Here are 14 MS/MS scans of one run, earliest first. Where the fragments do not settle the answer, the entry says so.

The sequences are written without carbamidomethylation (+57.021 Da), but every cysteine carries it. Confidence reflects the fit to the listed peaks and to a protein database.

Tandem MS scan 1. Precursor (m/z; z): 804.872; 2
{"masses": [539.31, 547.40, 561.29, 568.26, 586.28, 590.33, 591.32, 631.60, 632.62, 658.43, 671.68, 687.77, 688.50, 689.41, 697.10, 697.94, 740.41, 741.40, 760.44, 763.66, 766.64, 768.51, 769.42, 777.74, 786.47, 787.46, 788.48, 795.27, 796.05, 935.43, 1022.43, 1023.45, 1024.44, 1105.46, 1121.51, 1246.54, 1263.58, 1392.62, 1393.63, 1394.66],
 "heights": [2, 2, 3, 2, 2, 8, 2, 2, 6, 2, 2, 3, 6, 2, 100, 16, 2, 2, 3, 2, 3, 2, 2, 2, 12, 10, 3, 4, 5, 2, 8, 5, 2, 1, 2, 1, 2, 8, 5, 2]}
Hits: no confident match

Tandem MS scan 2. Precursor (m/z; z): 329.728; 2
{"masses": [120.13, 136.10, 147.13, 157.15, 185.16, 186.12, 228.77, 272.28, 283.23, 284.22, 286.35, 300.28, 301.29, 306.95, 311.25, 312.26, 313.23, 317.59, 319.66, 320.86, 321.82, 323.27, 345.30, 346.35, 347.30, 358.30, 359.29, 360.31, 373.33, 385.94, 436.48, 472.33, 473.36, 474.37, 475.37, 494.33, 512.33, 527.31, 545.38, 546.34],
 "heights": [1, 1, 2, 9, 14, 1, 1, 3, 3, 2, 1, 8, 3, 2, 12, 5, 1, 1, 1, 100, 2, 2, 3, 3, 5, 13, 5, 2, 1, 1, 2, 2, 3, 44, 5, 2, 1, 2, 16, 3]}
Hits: no confident match

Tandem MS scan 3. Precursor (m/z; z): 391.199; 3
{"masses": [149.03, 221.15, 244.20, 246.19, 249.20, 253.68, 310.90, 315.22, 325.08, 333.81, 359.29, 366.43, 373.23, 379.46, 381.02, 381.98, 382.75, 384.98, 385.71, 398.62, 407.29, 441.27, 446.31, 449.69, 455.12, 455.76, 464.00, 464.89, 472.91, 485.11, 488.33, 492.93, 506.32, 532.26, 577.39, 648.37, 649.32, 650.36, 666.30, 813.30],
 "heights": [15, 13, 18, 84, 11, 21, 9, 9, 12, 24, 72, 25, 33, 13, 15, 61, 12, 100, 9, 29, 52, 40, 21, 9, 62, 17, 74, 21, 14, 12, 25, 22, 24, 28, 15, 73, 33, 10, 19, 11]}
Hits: {"IHEDGNFLAR": "35%", "DQDPEIDVLK": "15%"}
Matched peaks for the first candidate: 246.19 [y2], 359.29 [y3], 506.32 [y4], 253.68 [y4++], 310.90 [y5++], 666.30 [b6], 333.81 [b6++], 813.30 [b7], 407.29 [b7++], 464.00 [b8++], 488.33 [y4-H2O]

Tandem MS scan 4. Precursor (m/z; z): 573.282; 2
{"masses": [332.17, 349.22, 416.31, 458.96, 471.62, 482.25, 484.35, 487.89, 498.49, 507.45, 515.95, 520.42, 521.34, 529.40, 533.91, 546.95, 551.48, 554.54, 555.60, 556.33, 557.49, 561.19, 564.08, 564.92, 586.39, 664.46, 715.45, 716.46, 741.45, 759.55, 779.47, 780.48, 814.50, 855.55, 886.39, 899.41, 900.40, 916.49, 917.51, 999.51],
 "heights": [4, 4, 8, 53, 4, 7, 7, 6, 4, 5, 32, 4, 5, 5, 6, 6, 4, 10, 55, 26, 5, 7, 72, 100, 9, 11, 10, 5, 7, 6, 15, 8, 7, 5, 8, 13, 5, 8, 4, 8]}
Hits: {"DNHDGTFVLK": "90%"}
Monoisotopic mass: 1144.5513 Da | Explained intensity: 45%
Matched peaks: 664.46 [y6], 779.47 [y7], 916.49 [y8], 458.96 [y8++], 515.95 [y9++], 482.25 [b4], 886.39 [b8], 999.51 [b9], 899.41 [y8-NH3], 349.22 [b3-H2O], 521.34 [b5-H2O], 564.08 [precursor-H2O++], 780.48 [y7 isotope], 900.40 [y8-NH3 isotope], 917.51 [y8 isotope]

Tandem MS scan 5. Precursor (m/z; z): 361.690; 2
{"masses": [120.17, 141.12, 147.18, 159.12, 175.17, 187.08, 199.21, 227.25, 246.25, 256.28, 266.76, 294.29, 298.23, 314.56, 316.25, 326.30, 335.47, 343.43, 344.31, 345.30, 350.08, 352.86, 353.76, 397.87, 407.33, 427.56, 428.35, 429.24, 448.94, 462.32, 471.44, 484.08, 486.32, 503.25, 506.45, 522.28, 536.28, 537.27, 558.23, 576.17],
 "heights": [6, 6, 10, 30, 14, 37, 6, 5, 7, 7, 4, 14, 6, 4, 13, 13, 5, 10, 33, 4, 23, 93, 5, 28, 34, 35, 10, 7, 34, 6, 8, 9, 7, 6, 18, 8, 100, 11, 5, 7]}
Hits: unassigned

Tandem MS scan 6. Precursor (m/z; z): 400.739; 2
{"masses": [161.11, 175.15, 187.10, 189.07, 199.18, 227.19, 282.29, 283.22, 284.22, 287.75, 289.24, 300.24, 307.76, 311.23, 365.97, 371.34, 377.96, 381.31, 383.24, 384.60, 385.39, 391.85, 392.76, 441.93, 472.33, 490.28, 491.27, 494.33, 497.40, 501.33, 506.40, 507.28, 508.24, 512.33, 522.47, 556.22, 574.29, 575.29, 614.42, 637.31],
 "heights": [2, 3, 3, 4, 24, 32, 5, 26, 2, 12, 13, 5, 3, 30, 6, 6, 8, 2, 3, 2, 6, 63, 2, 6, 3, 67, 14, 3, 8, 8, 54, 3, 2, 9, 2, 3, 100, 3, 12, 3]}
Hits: no peptide assigned

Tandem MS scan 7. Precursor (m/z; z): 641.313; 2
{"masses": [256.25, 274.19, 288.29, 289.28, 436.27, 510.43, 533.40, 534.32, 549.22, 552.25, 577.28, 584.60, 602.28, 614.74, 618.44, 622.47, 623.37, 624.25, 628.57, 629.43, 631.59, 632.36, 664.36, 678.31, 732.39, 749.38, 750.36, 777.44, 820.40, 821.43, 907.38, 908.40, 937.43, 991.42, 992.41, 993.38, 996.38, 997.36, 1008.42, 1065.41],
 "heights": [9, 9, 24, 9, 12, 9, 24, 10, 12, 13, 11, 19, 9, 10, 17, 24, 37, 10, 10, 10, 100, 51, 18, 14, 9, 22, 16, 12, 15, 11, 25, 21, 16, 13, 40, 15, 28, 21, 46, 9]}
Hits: {"LCACLSSTLEK": "95%"}
Monoisotopic mass: 1280.6105 Da | Explained intensity: 19%
Matched peaks: 577.28 [y5], 664.36 [y6], 777.44 [y7], 937.43 [y8], 1008.42 [y9], 274.19 [b2], 618.44 [b5], 991.42 [y9-NH3], 256.25 [b2-H2O]

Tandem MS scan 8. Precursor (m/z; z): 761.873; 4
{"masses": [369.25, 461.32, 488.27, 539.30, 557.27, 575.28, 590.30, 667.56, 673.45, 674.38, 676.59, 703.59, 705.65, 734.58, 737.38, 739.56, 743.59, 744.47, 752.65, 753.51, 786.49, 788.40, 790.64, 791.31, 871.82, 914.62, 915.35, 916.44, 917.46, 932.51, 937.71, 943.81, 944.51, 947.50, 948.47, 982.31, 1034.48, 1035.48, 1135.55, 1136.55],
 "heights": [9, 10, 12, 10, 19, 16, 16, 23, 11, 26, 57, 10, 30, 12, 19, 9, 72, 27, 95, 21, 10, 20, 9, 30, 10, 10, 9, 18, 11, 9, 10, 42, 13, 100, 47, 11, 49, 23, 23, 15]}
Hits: not identified

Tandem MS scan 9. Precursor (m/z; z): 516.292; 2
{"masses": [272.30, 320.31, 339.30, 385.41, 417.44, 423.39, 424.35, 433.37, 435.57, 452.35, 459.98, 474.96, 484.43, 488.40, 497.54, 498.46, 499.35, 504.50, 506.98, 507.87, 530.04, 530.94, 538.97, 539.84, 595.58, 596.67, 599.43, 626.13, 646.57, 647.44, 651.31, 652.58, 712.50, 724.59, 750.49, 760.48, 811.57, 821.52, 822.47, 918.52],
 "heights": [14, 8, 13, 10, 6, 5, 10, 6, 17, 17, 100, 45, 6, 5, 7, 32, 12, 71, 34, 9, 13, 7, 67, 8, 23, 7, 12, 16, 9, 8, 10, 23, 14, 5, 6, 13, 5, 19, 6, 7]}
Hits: unassigned

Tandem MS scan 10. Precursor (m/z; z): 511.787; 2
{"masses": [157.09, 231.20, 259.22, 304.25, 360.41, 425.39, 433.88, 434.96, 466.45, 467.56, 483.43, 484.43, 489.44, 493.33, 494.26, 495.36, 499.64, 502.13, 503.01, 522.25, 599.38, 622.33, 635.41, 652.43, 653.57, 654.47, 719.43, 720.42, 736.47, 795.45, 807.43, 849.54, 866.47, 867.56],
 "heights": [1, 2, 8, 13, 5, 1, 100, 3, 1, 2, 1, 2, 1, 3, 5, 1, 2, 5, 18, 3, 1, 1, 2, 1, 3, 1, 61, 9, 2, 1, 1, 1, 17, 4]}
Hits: {"GVFPLNFTK": "85%"}
Monoisotopic mass: 1021.5597 Da | Explained intensity: 80%
Matched peaks: 719.43 [y6], 360.41 [y6++], 866.47 [y7], 433.88 [y7++], 304.25 [b3], 503.01 [precursor-H2O++], 720.42 [y6 isotope], 867.56 [y7 isotope]

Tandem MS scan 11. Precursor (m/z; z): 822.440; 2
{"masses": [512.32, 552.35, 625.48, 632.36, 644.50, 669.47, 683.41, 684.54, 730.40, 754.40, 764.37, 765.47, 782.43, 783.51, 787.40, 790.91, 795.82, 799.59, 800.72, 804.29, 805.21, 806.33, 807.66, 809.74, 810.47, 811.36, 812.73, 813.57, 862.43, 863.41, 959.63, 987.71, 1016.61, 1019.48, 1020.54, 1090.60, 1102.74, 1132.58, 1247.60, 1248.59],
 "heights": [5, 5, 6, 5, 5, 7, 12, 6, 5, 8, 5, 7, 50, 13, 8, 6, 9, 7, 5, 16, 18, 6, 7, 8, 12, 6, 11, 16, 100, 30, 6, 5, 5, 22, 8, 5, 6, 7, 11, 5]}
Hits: unknown

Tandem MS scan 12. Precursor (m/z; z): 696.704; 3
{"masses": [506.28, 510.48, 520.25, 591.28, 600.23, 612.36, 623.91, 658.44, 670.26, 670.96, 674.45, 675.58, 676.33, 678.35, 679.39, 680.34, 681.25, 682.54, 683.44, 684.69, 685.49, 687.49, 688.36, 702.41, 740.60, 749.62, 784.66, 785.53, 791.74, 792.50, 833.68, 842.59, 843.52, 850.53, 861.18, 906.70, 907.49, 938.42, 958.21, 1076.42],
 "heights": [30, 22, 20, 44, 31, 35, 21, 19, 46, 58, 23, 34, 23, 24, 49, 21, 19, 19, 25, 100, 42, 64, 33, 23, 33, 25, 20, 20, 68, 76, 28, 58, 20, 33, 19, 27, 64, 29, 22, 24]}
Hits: unassigned

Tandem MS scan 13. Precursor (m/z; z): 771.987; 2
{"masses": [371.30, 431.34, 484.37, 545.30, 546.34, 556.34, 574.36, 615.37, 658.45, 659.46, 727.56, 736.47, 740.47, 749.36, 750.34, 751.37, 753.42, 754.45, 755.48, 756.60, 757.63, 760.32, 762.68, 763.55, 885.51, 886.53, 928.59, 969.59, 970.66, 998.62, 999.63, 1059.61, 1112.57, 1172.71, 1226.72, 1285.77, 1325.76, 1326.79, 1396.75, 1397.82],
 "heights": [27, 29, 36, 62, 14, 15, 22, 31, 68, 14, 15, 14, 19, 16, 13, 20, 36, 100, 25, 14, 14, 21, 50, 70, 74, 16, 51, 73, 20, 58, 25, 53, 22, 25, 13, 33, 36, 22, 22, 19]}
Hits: unidentified

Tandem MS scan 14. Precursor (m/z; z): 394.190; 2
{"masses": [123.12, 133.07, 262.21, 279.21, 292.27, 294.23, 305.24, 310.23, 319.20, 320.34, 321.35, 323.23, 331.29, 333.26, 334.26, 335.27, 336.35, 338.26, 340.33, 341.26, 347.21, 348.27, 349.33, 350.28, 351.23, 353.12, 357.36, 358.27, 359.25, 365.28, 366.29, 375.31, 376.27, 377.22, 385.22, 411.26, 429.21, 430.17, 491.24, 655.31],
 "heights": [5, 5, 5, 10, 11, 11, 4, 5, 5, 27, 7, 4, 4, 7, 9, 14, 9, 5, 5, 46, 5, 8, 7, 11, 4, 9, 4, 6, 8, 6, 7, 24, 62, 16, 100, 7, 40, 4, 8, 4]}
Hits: unknown

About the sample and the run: Organism: Magallana gigas. Recorded for this sample: material: gill mitochondria; extract: phosphoprotein-enriched mitochondrial proteins. Proteolytic enzyme: trypsin. Which fragmentation method? CID. MS2 resolution: low (0.5 m/z tolerance).